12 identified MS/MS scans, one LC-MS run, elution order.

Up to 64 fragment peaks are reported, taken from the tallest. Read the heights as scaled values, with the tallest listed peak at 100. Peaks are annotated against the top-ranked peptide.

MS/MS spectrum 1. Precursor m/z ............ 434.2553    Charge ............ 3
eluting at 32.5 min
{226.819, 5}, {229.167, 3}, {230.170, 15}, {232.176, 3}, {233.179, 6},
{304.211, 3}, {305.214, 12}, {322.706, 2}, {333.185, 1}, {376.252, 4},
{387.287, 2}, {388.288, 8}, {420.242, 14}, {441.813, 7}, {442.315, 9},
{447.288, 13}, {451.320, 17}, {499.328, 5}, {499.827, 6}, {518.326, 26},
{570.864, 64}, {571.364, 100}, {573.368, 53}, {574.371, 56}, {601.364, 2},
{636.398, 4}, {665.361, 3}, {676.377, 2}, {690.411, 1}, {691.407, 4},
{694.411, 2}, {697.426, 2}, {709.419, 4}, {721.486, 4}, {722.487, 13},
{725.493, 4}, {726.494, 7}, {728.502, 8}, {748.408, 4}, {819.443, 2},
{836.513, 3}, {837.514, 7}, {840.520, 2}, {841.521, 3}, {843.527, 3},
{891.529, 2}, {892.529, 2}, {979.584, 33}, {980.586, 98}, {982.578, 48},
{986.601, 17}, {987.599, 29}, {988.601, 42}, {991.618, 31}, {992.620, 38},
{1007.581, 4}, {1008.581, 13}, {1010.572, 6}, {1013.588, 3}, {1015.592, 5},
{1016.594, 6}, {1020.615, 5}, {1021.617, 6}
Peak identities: y1 +K[TMTpro] 451.320 | y3 +AN 636.398 | b1 +[TMTpro]-A 376.252 | b2 +A 447.288 | b3 +A 518.326 | b4 +M[Oxidation] 665.361 | b4-CH4SO 601.364 | intact tag 305.214
Ranked matches:
  [TMTpro]-AAAM[Oxidation]ANK[TMTpro]: high

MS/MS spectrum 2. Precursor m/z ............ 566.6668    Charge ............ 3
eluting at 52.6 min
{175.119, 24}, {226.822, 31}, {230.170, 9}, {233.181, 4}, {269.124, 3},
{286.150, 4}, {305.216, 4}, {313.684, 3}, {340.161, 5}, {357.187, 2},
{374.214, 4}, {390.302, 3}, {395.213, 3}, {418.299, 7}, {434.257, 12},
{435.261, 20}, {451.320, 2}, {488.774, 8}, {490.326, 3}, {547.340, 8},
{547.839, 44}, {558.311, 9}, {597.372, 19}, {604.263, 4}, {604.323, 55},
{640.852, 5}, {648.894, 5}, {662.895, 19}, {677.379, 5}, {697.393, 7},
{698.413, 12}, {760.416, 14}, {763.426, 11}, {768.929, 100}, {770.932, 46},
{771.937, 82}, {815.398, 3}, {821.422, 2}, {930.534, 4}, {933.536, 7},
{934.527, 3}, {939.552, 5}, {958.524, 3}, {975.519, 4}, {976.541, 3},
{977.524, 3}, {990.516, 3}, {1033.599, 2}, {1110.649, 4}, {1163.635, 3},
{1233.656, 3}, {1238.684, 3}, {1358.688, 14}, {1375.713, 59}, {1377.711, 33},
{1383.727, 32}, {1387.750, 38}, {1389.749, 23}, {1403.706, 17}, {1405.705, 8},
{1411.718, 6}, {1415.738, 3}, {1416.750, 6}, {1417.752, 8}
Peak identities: y1 +R 175.119 | y3 +AQ 374.214 | y5 +VM 604.323 | y8^2+ +EK[TMTpro]D 640.852 | b1 +[TMTpro]-L 418.299 | b2 +E 547.340 | b3^2+ +K[TMTpro] 490.326 | b4^2+ +D 547.839 | b5^2+ +V 597.372 | b6^2+ +M 662.895 | b7^2+ +A 698.413 | y2-NH3 286.150 | y3-NH3 357.187 | a1 390.302 | EK[TMTpro]D internal 677.379 | intact tag 305.216
Ranked matches:
  [TMTpro]-LEK[TMTpro]DVMAQR: very high

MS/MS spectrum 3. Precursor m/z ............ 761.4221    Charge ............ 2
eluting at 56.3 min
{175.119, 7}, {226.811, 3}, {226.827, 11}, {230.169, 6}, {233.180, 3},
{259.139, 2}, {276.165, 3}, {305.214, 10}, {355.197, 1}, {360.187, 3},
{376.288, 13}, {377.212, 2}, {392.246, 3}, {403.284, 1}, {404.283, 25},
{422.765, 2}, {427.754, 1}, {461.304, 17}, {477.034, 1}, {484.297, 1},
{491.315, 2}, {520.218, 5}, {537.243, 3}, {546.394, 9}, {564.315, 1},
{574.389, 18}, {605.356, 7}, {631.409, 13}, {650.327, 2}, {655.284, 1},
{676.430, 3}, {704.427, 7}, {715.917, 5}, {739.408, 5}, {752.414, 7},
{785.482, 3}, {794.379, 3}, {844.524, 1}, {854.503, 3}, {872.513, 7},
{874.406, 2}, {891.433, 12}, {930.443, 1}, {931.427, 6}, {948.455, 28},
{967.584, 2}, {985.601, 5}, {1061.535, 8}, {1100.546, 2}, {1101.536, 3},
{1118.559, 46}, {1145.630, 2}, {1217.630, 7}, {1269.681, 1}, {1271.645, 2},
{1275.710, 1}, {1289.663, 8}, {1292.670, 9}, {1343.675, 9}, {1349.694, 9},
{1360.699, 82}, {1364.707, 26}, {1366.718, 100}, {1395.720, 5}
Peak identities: y1 +R 175.119 | y2 +T 276.165 | y3 +T 377.212 | y4 +C[Carbamidomethyl] 537.243 | y5 +I 650.327 | y7 +GS 794.379 | y8 +P 891.433 | y9 +G 948.455 | y10 +I 1061.535 | y11 +G 1118.559 | b1 +[TMTpro]-V 404.283 | b2 +G 461.304 | b3 +I 574.389 | b4 +G 631.409 | b6 +PG 785.482 | b7 +S 872.513 | b8 +I 985.601 | b9 +C[Carbamidomethyl] 1145.630 | y2-NH3 259.139 | y3-NH3 360.187 | y4-NH3 520.218 | y8-NH3 874.406 | y9-H2O 930.443 | y9-NH3 931.427 | y11-H2O 1100.546 | y11-NH3 1101.536 | b7-H2O 854.503 | b8-H2O 967.584 | a1 376.288 | a3 546.394 | a7 844.524 | prec-H2O^2+ 752.414 | PGSI internal 355.197 | intact tag 305.214
Ranked matches:
  [TMTpro]-VGIGPGSIC[Carbamidomethyl]TTR: very high

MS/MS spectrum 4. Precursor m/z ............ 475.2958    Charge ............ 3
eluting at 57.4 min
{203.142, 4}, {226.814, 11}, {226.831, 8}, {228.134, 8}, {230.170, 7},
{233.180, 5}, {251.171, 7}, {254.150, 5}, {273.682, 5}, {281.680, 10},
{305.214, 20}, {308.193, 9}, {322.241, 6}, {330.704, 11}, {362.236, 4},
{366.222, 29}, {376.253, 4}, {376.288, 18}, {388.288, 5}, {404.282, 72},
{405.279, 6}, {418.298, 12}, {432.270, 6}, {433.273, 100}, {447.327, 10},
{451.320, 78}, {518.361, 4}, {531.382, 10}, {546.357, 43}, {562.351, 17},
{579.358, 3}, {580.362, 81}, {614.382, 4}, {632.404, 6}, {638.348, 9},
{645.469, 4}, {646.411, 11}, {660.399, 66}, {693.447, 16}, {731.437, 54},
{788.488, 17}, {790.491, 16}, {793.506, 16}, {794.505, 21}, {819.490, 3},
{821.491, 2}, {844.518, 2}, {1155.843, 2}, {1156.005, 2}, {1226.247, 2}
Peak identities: y1 +K[TMTpro] 451.320 | y2 +E 580.362 | y3 +L 693.447 | b1 +[TMTpro]-Q 433.273 | b2 +L 546.357 | b3 +N 660.399 | b4 +A 731.437 | b5 +L 844.518 | y2-H2O 562.351 | y2-H2O^2+ 281.680 | a1 405.279 | a2 518.361 | a3 632.404 | LN internal 228.134 | intact tag 305.214
Ranked matches:
  [TMTpro]-QLNALEK[TMTpro]: very high

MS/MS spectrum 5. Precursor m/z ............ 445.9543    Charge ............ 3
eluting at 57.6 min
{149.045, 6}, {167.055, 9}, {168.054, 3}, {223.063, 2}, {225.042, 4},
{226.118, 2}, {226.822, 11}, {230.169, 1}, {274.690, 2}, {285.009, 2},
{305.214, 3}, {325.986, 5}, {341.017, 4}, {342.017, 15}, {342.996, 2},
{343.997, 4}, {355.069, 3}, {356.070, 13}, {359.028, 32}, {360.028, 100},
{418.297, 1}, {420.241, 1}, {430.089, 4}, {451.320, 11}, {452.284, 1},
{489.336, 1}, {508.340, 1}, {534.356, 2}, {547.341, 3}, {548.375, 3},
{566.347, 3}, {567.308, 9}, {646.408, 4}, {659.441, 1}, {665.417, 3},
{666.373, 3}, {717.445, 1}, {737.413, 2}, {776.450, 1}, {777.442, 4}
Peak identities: y1 +K[TMTpro] 451.320 | y2 +P 548.375 | y2^2+ 274.690 | b1 +[TMTpro]-I 418.297 | b2 +E 547.341 | b3 +V 646.408 | b4 +A 717.445 | intact tag 305.214
Ranked matches:
  [TMTpro]-IEVAAPK[TMTpro]: high

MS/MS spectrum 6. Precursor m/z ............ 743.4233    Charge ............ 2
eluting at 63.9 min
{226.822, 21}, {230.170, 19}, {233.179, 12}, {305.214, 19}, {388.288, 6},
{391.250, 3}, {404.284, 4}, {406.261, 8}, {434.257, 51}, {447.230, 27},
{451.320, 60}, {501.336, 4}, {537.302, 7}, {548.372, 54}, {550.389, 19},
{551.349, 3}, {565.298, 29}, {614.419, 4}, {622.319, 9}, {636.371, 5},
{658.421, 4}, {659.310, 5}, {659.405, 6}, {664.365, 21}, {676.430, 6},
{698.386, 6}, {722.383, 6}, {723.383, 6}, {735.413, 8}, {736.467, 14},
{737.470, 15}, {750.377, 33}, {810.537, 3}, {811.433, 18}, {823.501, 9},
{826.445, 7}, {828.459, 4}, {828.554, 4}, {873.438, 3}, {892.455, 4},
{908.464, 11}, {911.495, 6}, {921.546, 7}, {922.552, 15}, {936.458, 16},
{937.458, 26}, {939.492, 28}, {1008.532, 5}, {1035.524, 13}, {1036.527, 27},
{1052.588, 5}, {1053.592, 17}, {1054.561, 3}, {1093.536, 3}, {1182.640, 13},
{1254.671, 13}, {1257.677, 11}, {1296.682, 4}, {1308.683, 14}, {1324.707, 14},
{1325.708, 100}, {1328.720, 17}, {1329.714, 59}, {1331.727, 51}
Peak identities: y1 +K[TMTpro] 451.320 | y2 +V 550.389 | y3 +W 736.467 | y5 +GQ 921.546 | y6 +M 1052.588 | b1 +[TMTpro]-E 434.257 | b2 +M 565.298 | b3 +G 622.319 | b4 +Q 750.377 | b5 +W 936.458 | b6 +V 1035.524 | a1 406.261 | a2 537.302 | a4 722.383 | a5 908.464 | intact tag 305.214
Ranked matches:
  [TMTpro]-EMGQWVK[TMTpro]: very high

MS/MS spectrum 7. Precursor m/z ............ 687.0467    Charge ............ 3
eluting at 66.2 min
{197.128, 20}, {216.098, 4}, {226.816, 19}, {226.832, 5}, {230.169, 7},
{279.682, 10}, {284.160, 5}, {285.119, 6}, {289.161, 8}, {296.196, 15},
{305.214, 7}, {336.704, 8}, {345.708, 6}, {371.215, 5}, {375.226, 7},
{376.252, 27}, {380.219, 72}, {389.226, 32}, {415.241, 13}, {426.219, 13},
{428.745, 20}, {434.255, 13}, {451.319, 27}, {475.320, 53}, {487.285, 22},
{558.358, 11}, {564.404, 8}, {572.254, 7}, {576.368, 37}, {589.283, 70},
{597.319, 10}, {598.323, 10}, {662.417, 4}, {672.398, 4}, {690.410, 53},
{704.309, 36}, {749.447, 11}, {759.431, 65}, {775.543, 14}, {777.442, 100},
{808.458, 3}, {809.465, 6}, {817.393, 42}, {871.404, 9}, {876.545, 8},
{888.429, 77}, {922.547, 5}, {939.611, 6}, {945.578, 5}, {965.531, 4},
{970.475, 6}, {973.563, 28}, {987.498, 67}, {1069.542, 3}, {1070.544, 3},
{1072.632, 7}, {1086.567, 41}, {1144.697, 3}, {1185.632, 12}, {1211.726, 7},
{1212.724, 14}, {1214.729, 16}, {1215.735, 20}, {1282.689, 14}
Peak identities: y2 +NR 289.161 | y3 +H 426.219 | y4 +Y 589.283 | y5 +D 704.309 | y6 +L 817.393 | y7 +A 888.429 | y8 +V 987.498 | y9 +V 1086.567 | y10 +V 1185.632 | y11 +P 1282.689 | b1 +[TMTpro]-A 376.252 | b2 +V 475.320 | b3 +T 576.368 | b4 +N 690.410 | b5 +S 777.442 | b7 +PV 973.563 | b8 +V 1072.632 | y4-NH3 572.254 | y7-NH3 871.404 | y8-NH3 970.475 | y9-NH3 1069.542 | b3-H2O 558.358 | b4-H2O 672.398 | b5-H2O 759.431 | a4 662.417 | a5 749.447 | PV internal 197.128 | TN internal 216.098 | SPV internal 284.160 | PVV internal 296.196 | intact tag 305.214 | y9-NH3 isotope 1070.544
Ranked matches:
  [TMTpro]-AVTNSPVVVALDYHNR: very high

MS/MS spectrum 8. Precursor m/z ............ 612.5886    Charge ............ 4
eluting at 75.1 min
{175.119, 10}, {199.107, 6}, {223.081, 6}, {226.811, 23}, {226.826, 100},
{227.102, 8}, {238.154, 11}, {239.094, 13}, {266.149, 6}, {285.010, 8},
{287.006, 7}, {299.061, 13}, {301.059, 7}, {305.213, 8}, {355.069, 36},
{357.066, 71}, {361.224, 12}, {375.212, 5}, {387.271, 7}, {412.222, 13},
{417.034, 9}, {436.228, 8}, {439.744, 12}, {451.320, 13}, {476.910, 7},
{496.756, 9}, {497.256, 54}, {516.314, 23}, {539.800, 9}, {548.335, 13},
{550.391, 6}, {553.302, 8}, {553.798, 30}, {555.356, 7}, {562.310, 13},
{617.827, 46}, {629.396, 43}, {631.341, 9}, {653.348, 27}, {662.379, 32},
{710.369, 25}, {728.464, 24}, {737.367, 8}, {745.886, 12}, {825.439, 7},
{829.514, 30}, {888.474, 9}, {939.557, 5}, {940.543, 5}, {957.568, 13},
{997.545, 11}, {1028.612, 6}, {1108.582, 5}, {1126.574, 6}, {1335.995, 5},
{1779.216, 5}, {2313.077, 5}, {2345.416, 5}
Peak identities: y1 +R 175.119 | y3 +VL 387.271 | y4 +E 516.314 | y5 +L 629.396 | y6 +V 728.464 | y7 +T 829.514 | y8 +Q 957.568 | y9 +A 1028.612 | b2 +[TMTpro]-LH 555.356 | b5^2+ +GHE 439.744 | b6^2+ +D 497.256 | b7^2+ +L 553.798 | b8^2+ +Q 617.827 | b8^3+ 412.222 | b9^2+ +A 653.348 | b10^2+ +N 710.369 | b11^2+ +A 745.886 | y8-H2O 939.557 | y8-NH3 940.543 | y12-H2O^2+ 662.379 | b11-NH3^2+ 737.367 | intact tag 305.213
Ranked matches:
  [TMTpro]-LHGHEDLQANAQTVLEVLR: very high

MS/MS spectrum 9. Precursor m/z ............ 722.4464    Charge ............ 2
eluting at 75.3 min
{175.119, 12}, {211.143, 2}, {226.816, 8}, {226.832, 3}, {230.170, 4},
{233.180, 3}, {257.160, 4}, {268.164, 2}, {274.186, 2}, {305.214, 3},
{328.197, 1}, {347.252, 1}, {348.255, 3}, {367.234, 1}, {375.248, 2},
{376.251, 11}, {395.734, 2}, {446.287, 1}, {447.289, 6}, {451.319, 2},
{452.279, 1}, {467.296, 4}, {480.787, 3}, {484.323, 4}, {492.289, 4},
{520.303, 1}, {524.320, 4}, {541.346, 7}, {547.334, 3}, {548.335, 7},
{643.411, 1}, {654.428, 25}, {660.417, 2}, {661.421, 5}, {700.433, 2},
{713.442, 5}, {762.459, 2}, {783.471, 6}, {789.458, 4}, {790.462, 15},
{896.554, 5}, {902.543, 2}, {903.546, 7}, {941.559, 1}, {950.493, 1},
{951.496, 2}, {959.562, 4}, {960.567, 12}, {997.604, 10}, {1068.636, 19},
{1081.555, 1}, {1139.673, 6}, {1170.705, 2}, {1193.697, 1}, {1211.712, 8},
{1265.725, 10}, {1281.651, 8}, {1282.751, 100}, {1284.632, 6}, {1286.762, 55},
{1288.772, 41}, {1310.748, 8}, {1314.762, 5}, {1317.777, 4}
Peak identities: y1 +R 175.119 | y2 +V 274.186 | y4 +PL 484.323 | y5 +G 541.346 | y6 +L 654.428 | y7 +E 783.471 | y8 +I 896.554 | y9 +T 997.604 | y10 +A 1068.636 | b1 +[TMTpro]-A 376.251 | b2 +A 447.289 | b3 +T 548.335 | b4 +I 661.421 | b5 +E 790.462 | b6 +L 903.546 | b7 +G 960.567 | b9 +PL 1170.705 | y2-NH3 257.160 | y4-NH3 467.296 | y5-NH3 524.320 | b4-H2O 643.411 | a1 348.255 | prec-H2O^2+ 713.442 | LGP internal 268.164 | GPLV internal 367.234 | intact tag 305.214
Ranked matches:
  [TMTpro]-AATIELGPLVR: very high

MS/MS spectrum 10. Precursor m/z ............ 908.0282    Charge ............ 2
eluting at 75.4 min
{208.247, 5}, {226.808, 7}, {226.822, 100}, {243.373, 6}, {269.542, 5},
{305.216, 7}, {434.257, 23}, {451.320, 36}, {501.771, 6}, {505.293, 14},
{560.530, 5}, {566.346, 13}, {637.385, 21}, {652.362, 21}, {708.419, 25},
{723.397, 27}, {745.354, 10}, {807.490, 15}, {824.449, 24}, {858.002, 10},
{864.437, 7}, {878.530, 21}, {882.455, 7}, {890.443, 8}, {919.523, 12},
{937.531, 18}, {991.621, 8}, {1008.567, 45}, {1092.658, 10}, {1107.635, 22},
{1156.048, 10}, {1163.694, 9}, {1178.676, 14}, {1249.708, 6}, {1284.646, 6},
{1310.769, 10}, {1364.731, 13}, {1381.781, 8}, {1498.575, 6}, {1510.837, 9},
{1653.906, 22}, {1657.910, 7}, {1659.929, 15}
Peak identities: y1 +K[TMTpro] 451.320 | y2 +D 566.346 | y3 +A 637.385 | y4 +A 708.419 | y5 +V 807.490 | y6 +A 878.530 | y7 +I 991.621 | y8 +T 1092.658 | y9 +A 1163.694 | y10 +F 1310.769 | b1 +[TMTpro]-E 434.257 | b2 +A 505.293 | b3 +F 652.362 | b4 +A 723.397 | b5 +T 824.449 | b6 +I 937.531 | b7 +A 1008.567 | b8 +V 1107.635 | b9 +A 1178.676 | b10 +A 1249.708 | b11 +D 1364.731 | b6-H2O 919.523 | intact tag 305.216
Ranked matches:
  [TMTpro]-EAFATIAVAADK[TMTpro]: very high

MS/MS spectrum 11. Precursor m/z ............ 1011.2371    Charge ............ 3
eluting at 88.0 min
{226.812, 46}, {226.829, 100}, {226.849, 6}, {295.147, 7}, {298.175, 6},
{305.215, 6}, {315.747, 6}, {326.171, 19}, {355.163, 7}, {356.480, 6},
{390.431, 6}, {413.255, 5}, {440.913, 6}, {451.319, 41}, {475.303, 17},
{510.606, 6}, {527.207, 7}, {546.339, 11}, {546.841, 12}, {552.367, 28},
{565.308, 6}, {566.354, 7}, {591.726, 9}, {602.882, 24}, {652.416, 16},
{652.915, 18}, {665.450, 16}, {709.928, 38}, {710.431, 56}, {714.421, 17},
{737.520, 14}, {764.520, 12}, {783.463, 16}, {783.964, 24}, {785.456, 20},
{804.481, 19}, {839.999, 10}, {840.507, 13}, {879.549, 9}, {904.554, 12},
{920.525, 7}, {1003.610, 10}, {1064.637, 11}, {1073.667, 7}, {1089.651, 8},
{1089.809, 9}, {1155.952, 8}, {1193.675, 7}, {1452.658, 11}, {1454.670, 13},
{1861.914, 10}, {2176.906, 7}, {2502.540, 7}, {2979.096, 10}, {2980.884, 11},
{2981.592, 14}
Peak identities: y1 +K[TMTpro] 451.319 | y2 +T 552.367 | y3 +I 665.450 | y4 +V 764.520 | y5 +D 879.549 | y7 +NA 1064.637 | y8 +E 1193.675 | b1 +[TMTpro]-K[TMTpro] 737.520 | b3^2+ +PD 475.303 | b5^2+ +AA 546.339 | b6^2+ +L 602.882 | b7^2+ +V 652.416 | b8^2+ +D 709.928 | b9^2+ +F 783.463 | b10^2+ +L 839.999 | b4-NH3 1003.610 | b5-H2O 1073.667 | PDAA internal 355.163 | intact tag 305.215 | b5^2+ isotope 546.841 | b7^2+ isotope 652.915 | b8^2+ isotope 710.431 | b9^2+ isotope 783.964 | b10^2+ isotope 840.507
Ranked matches:
  [TMTpro]-K[TMTpro]PDAALVDFLC[Carbamidomethyl]ENADVITK[TMTpro]: very high

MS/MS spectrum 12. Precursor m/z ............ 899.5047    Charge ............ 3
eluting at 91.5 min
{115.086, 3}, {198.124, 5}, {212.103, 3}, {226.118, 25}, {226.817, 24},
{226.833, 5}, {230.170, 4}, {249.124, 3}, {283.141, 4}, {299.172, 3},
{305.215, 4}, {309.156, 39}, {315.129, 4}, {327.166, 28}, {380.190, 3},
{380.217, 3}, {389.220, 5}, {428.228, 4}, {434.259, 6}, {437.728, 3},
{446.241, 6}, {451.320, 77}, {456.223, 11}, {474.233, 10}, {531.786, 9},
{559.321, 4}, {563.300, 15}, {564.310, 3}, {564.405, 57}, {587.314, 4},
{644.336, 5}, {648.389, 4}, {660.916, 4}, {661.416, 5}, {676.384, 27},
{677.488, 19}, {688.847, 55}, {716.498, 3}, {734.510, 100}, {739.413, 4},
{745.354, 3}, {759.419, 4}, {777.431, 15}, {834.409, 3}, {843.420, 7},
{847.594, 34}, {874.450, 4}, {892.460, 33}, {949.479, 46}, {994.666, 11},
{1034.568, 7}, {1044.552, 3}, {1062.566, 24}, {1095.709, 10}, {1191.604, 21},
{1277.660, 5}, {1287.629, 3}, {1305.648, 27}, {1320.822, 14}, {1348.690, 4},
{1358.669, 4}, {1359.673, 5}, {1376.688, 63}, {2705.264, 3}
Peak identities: y1 +K[TMTpro] 451.320 | y2 +L 564.405 | y3 +L 677.488 | y4 +G 734.510 | y5 +I 847.594 | y6 +F 994.666 | y7 +T 1095.709 | y9 +PQ 1320.822 | y9^2+ 660.916 | b1 +[TMTpro]-E 434.259 | b2 +E 563.300 | b3 +I 676.384 | b4 +T 777.431 | b5 +D 892.460 | b6 +G 949.479 | b7 +L 1062.566 | b8 +E 1191.604 | b9 +N 1305.648 | b10 +A 1376.688 | y4-H2O 716.498 | b4-H2O 759.419 | b5-H2O 874.450 | b7-H2O 1044.552 | b9-H2O 1287.629 | b10-H2O 1358.669 | b10-NH3 1359.673 | a3 648.389 | a7 1034.568 | a9 1277.660 | a10 1348.690 | PQ-CO internal 198.124 | PQ internal 226.118 | TF internal 249.124 | NAP internal 283.141 | PQT-H2O internal 309.156 | ENA internal 315.129 | PQT internal 327.166 | PQTF internal 474.233 | PQTFIG internal 644.336 | intact tag 305.215 | y9^2+ isotope 661.416
Ranked matches:
  [TMTpro]-EEITDGLENAPQTFIGLLK[TMTpro]: very high

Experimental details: Proteolysis was carried out with trypsin. These spectra were measured on Orbitrap Fusion Lumos.